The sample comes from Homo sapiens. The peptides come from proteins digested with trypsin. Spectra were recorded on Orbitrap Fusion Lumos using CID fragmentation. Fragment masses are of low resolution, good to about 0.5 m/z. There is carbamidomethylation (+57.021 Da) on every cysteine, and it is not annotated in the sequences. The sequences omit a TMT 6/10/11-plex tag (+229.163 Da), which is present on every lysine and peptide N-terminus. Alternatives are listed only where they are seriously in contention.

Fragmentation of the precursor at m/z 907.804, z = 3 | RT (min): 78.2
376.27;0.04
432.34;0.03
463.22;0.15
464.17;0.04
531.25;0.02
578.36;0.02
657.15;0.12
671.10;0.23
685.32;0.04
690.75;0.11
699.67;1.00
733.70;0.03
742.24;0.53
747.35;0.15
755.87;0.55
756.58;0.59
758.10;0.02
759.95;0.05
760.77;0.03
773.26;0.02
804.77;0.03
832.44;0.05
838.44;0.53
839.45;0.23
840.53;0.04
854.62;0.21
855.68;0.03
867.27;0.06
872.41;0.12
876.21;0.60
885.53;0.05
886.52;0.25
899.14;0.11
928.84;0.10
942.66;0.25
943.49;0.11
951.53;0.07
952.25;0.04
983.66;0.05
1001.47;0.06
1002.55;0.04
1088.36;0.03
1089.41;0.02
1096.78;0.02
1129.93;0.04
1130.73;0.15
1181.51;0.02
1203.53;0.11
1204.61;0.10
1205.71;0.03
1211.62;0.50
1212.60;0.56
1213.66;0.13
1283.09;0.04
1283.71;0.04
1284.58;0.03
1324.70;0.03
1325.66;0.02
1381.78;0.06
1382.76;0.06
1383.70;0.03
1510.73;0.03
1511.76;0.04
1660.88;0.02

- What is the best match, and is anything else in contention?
  MAVNQEVSDHGLPYLPYDSK
Certainty: 99%

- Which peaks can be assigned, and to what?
  b11++ 699.67
b12++ 755.87
y5 838.44
y8 1211.62
b15++ 942.66
y5 M+1 839.45
b10++ 671.10
b12-NH3++ or b12-H2O++ 747.35
y2 463.22
b9 1203.53
b9 M+1 1204.61
y6 951.53
b7 1001.47
y10 M+1 1382.76
y10 1381.78
y11++ 759.95
b18++ 1129.93
y1 376.27
y2 M+1 464.17
b7 M+1 1002.55
b2 432.34
b12 1510.73
y9 1324.70
b8 1088.36
b5 773.26
y3 578.36
b3 531.25
y9 M+1 1325.66
b8 M+1 1089.41

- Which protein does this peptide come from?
  Lactoperoxidase (LPO, P22079), residues 330 to 349.

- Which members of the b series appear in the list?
  b2, b3, b5, b7, b8, b9, b10, b11, b12, b15 and b18.